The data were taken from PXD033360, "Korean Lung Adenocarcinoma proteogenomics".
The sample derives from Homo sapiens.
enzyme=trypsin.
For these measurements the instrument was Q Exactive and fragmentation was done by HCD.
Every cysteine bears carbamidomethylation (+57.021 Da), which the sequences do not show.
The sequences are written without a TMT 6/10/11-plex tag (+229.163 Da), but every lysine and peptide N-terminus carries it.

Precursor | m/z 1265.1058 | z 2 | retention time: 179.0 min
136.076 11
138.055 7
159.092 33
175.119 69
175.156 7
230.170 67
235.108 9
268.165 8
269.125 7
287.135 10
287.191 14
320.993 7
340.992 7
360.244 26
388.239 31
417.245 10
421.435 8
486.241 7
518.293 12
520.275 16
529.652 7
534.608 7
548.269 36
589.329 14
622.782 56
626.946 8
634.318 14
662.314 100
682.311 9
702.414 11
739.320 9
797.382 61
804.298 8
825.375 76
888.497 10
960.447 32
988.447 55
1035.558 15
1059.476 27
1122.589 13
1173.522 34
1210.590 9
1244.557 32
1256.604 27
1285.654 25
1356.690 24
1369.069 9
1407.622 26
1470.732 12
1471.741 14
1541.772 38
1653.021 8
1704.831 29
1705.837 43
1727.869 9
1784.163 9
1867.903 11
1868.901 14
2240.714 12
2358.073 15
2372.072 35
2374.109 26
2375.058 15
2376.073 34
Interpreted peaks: 136.08 [immonium Y] | 159.09 [immonium W] | 175.12 [y1] | 230.17 [whole tag] | 235.11 [int. YA] | 287.14 [y2-NH3] | 287.19 [b1] | 360.24 [a2] | 388.24 [b2] | 417.25 [y3] | 518.29 [y4] | 520.28 [a3] | 548.27 [b3] | 589.33 [y5] | 634.32 [a4] | 662.31 [b4] | 702.41 [y6] | 797.38 [a5] | 825.38 [b5] | 888.50 [y7] | 960.45 [a6] | 988.45 [b6] | 1035.56 [y8] | 1059.48 [b7] | 1122.59 [y9] | 1173.52 [b8] | 1244.56 [b9] | 1256.60 [precursor-NH3^2] | 1285.65 [y10] | 1356.69 [y11] | 1407.62 [b10] | 1470.73 [y12] | 1471.74 [y12 13C] | 1541.77 [y13] | 1704.83 [y14] | 1705.84 [y14 13C] | 1867.90 [y15] | 1868.90 [y15 13C]
Ranking:
1. GTCNYYANAYSFWLATIER | 0.99
Modified residues: only the fixed ones
Precursor mass error: -1.1 ppm
Bond coverage: 17 of 18
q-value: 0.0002
Neutral mass: 2528.197 Da